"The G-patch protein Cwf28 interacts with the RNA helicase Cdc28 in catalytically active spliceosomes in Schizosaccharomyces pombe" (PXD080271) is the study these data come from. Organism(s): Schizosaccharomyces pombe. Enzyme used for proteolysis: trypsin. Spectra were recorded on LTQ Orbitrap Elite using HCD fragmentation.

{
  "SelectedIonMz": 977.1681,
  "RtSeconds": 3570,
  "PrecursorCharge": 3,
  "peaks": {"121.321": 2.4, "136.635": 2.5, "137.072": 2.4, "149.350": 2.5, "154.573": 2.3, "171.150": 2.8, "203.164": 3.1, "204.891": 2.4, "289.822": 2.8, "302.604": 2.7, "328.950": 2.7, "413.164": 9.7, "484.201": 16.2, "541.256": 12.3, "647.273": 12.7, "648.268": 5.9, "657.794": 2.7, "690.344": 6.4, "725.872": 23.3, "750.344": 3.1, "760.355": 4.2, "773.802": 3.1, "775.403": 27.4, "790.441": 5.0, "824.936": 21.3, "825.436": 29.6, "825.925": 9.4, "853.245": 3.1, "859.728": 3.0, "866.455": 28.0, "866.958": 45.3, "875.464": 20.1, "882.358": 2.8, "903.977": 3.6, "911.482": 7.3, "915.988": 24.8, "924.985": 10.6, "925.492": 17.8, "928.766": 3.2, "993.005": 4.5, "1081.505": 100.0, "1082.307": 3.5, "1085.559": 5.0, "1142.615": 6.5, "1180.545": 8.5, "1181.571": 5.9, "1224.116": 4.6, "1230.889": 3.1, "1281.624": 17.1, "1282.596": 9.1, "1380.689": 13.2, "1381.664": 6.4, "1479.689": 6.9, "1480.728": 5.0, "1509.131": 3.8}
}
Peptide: [-17.0265]-QTAEAYLGKPVTHAVVTVPAYFNDAQR (90%)
Modifications: cyclisation to pyroglutamate on the N-terminus; Molecular formula: C133H201N35O40; Theoretical neutral mass: 2928.4770 Da; Bond coverage: 12 of 26; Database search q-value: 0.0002
Ions assigned: 1081.51 [y9], 866.96 [b17-NH3²⁺], 825.44 [b16²⁺ iso1], 866.46 [b17-H2O²⁺], 775.40 [b15²⁺], 915.99 [b18-H2O²⁺], 725.87 [b14²⁺], 824.94 [b16²⁺], 875.46 [b17²⁺], 925.49 [b18²⁺ iso1], 1281.62 [y11], 484.20 [b5], 1380.69 [y12], 647.27 [b6], 541.26 [y9²⁺], 924.99 [b18²⁺], 413.16 [b4], 690.34 [b13²⁺], 1085.56 [y20²⁺], 993.01 [y18²⁺], 760.36 [b7], 750.34 [y6]